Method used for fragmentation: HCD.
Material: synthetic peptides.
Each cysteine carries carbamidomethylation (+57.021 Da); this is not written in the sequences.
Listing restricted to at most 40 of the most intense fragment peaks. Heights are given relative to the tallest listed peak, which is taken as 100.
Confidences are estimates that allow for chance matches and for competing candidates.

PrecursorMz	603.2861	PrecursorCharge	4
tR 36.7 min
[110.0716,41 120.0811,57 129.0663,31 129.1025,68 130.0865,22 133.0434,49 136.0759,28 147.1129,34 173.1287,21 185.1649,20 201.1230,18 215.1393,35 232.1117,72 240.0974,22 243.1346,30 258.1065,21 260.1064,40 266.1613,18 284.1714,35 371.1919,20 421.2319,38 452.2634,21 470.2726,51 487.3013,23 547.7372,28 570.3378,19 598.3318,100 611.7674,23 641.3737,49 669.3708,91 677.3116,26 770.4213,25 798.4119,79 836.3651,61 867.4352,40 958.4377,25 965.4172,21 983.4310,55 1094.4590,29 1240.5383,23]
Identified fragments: immonium H = 110.07, immonium F = 120.08, y1-H2O = 129.10, y1-NH3 = 130.09, immonium C(cam) = 133.04, y1 = 147.11, internal-LE-CO = 215.14, internal-CV-CO = 232.11, internal-EQ-H2O = 240.10, internal-LE = 243.13, internal-EQ = 258.11, internal-CV = 260.11, y2-H2O = 266.16, y2 = 284.17, internal-LEQ = 371.19, y3 = 421.23, b4-H2O = 452.26, b4 = 470.27, y9-NH3²⁺ = 547.74, a5 = 570.34, b5 = 598.33, y10-H2O²⁺ = 611.77, a6 = 641.37, b6 = 669.37, y11²⁺ = 677.31, a7 = 770.42, b7 = 798.41, y7 = 836.37, b8 = 958.44, y8-H2O = 965.42, y8 = 983.43, y9-NH3 = 1094.46, y10 = 1240.54
Interpretation: ERLAQAECVLEQFGNEDHHK
Chance of being right: 99%
Mass error: +0.9 ppm
Share of listed intensity explained: 88%
Bonds covered: 12 of 19
Precursor neutral mass: 2409.115 Da
Order not shown by the fragments: E1-A4, E11-Q12, G14-D17